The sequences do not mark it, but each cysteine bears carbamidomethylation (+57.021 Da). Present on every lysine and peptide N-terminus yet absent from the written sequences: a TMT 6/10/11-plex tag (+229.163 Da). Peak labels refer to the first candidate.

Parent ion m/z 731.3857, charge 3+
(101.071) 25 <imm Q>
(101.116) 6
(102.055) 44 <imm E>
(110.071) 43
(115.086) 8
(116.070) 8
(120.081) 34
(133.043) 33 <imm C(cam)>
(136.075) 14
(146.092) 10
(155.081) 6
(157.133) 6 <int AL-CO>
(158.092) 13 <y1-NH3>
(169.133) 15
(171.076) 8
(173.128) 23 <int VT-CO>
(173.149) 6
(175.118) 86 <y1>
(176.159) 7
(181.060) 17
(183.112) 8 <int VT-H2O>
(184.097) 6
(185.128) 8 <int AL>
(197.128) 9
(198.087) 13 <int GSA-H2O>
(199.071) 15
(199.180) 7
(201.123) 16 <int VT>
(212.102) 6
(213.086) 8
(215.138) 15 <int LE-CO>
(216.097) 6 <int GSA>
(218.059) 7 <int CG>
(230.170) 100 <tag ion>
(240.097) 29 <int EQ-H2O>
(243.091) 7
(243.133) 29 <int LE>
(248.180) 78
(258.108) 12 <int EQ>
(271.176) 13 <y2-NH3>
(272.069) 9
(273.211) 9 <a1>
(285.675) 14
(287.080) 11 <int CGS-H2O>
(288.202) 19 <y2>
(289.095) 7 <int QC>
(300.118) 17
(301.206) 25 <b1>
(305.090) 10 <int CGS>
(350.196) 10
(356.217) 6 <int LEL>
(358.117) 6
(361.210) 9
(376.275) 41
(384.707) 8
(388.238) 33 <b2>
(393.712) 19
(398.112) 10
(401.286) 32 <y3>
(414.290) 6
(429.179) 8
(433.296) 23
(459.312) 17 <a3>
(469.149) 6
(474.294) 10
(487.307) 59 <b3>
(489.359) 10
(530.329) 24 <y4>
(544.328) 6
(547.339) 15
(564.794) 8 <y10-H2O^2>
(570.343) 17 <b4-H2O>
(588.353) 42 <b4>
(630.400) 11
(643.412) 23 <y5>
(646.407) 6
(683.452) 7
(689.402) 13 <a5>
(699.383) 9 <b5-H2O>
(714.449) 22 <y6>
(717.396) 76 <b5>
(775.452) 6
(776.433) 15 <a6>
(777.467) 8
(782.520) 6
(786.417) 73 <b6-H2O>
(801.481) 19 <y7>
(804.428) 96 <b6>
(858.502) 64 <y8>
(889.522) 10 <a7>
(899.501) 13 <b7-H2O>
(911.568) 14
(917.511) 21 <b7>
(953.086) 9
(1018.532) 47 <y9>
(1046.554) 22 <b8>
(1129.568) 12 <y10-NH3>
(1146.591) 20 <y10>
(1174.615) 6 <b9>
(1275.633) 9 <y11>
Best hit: ASVTESLEQCGSALELLR, secure, 99%
Modifications: only the fixed ones | Chemical formula: C89[13C]4H159N24[15N]O33S | Bonds covered: 17 of 17 | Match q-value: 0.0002 | Source protein: Nesprin-2 (Syne2, Q6ZWQ0) | Organism: Mus musculus | Measured neutral mass: 2191.135 Da | Stretches of unproven order: none

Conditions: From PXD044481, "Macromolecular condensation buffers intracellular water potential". The sample comes from Mus musculus. The sample: material: primary lung fibroblasts; tmt channels: control, hypoosmotic, hyperosmotic, low temperature, high temperature (duplicates) mixed in one run. The proteins underwent trypsin digestion. Fragmentation: HCD; instrument: Q Exactive.